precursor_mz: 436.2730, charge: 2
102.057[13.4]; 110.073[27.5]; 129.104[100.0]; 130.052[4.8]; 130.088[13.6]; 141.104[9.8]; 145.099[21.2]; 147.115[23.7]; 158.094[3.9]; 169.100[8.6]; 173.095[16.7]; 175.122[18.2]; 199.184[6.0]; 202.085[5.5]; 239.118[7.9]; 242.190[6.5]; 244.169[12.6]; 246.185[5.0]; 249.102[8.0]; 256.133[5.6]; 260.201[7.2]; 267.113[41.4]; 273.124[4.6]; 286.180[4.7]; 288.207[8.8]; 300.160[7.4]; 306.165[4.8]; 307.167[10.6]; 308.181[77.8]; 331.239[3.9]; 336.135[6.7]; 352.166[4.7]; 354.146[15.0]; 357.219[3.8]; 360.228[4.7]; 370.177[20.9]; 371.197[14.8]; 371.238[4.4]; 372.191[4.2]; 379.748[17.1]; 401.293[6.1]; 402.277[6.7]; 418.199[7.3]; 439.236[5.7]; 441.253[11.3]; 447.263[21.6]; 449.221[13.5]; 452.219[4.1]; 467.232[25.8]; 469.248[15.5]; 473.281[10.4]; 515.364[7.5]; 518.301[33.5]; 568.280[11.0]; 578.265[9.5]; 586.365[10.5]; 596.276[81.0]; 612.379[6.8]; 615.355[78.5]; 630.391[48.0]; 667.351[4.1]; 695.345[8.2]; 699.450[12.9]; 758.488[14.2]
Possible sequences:
- TALITQPK (0.90)
Precursor mass error: +16.0 ppm | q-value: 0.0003 | Precursor neutral mass: 870.531 Da | Residues whose order the peaks leave open: T1-A2, T5-Q6
Labelled peaks: 129.104 y1-H2O+ | 147.115 y1+ | 145.099 a2+ | 173.095 b2+ | 130.088 y1-NH3+ | 699.450 y6+ | 244.169 y2+ | 586.365 y5+ | 473.281 y4+ | 286.180 b3+
Looks chimeric with: LKDIAAIK (2+), giving 242.190 b2+ | 260.201 y2+ | 331.239 y3+ | 357.219 b3+ | 402.277 y4+ | 515.364 y5+ | 612.379 b6+ | 630.391 y6+ | 758.488 y7+

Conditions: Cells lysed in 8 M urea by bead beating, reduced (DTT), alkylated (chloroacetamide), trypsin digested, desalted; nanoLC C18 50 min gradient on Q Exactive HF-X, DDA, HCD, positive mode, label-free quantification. Sample details: material: bacterial cells; medium: meat simulation medium; time: exponential growth phase. Peptides were produced with trypsin as the protease. Instrument: Q Exactive HF-X; fragmentation: HCD.